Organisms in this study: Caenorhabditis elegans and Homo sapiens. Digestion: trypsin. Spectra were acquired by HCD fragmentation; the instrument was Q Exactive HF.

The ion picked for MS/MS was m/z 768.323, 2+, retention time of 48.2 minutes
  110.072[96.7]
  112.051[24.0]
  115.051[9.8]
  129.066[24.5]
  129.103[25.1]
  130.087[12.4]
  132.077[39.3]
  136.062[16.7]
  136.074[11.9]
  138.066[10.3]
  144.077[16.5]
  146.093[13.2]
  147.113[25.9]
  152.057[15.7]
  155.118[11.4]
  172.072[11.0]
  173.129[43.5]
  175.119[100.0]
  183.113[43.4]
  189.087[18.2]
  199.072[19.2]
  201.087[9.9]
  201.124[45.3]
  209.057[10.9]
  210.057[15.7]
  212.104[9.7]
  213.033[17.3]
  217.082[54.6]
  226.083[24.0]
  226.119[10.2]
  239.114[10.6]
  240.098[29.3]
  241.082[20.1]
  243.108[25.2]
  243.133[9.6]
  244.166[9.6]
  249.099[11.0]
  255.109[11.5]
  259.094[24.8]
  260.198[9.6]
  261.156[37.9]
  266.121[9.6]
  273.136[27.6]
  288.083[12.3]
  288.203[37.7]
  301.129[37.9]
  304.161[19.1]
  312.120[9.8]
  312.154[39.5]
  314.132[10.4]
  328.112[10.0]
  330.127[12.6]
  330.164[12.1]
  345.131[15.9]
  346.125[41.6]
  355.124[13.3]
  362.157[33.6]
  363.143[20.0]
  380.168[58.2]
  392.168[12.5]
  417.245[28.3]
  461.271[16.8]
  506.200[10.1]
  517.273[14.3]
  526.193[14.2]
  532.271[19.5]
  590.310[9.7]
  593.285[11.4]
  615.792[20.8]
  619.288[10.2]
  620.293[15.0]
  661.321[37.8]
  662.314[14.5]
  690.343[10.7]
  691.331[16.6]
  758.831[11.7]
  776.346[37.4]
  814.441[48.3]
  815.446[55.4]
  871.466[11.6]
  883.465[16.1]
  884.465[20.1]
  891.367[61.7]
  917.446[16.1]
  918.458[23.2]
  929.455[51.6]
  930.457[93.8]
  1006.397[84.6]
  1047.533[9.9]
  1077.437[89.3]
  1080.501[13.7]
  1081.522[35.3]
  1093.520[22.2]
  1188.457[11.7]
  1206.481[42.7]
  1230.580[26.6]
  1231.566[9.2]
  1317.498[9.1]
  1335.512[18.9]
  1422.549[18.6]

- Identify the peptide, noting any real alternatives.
  LSEEADDDEDEIR [high]

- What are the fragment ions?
  175.119 = y1, 288.203 = y2, 417.245 = y3, 532.271 = y4, 661.321 = y5, 776.346 = y6, 891.367 = y7, 1006.397 = y8, 1077.437 = y9, 1206.481 = y10, 1335.512 = y11, 1422.549 = y12, 201.124 = b2, 330.164 = b3, 380.168 = y6-NH3 2+, 1188.457 = y10-H2O, 1317.498 = y11-H2O, 183.113 = b2-H2O, 312.154 = b3-H2O, 173.129 = a2, 312.120 = int. EEA-H2O, 328.112 = int. SEE-H2O, 330.127 = int. EEA, 346.125 = int. SEE

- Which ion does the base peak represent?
  The peak at m/z 175.119 is y1: the last residue (R), charge 1+.

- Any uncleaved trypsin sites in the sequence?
  No missed sites.

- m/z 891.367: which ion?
  The peak at m/z 891.367 is assigned to y7, which represents the last 7 residues (DDEDEIR), charge 1+.